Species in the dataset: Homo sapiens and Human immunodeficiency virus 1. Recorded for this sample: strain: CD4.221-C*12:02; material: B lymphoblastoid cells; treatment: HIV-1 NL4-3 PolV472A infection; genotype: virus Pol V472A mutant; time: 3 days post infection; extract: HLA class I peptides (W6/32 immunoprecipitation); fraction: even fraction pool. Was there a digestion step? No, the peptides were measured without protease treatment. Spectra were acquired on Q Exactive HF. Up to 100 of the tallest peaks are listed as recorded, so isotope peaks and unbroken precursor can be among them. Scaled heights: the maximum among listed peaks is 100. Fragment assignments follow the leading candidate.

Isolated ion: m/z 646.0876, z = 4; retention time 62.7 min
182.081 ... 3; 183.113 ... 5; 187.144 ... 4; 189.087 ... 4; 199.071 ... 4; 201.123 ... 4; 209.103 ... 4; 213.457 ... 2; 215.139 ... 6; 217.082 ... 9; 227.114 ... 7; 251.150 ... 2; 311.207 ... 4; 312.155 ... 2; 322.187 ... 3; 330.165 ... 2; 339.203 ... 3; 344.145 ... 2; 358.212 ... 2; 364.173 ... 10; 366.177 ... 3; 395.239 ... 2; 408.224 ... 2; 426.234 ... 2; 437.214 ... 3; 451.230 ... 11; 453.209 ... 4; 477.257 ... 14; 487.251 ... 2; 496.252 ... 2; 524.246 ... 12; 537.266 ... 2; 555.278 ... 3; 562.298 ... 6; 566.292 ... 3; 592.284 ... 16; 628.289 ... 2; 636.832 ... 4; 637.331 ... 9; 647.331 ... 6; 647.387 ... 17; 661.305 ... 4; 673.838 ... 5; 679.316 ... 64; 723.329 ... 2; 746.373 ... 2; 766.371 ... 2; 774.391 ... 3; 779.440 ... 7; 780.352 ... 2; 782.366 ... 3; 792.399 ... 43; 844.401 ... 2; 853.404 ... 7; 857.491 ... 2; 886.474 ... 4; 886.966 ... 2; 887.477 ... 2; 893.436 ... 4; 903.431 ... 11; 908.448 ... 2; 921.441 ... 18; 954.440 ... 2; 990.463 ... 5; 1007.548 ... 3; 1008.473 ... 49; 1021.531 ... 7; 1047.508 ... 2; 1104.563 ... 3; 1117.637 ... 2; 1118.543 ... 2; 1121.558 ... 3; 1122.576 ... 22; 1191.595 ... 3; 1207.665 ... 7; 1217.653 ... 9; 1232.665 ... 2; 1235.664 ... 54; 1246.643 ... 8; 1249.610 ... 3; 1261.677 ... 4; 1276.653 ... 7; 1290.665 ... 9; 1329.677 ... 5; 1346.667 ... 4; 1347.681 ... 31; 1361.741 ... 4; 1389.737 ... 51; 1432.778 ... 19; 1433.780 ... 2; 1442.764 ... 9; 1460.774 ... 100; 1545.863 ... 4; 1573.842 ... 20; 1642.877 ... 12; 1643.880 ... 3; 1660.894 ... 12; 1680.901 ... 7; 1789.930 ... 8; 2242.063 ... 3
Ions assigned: 227.114 y2; 364.173 y3; 477.257 y4; 592.284 y5; 679.316 y6; 792.399 y7; 921.441 y8; 1008.473 y9; 1121.558 y10; 1249.610 y12; 1346.667 y13; 673.838 y13(2+); 487.251 y14(3+); 215.139 b2; 779.440 b7; 1007.548 b9; 1122.576 b10; 1235.664 b11; 1389.737 b13; 1460.774 b14; 1660.894 b16; 1789.930 b17; 209.103 y2-18; 661.305 y6-18; 774.391 y7-18; 903.431 y8-18; 990.463 y9-18; 1104.563 b10-18; 1217.653 b11-18; 1442.764 b14-18; 1642.877 b16-18; 187.144 a2; 1207.665 a11; 1361.741 a13; 1432.778 a14; 183.113 LS-18 internal; 189.087 SE-28 internal; 199.071 SE-18 internal; 201.123 LS internal; 217.082 SE internal; 251.150 HL internal; 312.155 LSE-18 internal; 322.187 LHA internal; 330.165 LSE internal; 339.203 LPGA internal; 344.145 LDD internal; 366.177 VEH internal; 426.234 PGALS internal; 437.214 AVEH internal; 453.209 SDLH internal; 555.278 PGALSE internal; 1433.780 a14 M+1; 1643.880 b16-18 M+1
Interpretation: LTKAVEHLDDLPGALSELSDLHAH, probability 0.99
Molecular formula: C113H181N31O38 | Calculated mass: 2580.3184 Da | Mass error: +1.1 ppm | Bond coverage: 16 of 23 | Organism: Bos taurus | Stretches of unproven order: L1-T2, K3-H7, L8-D9, A23-H24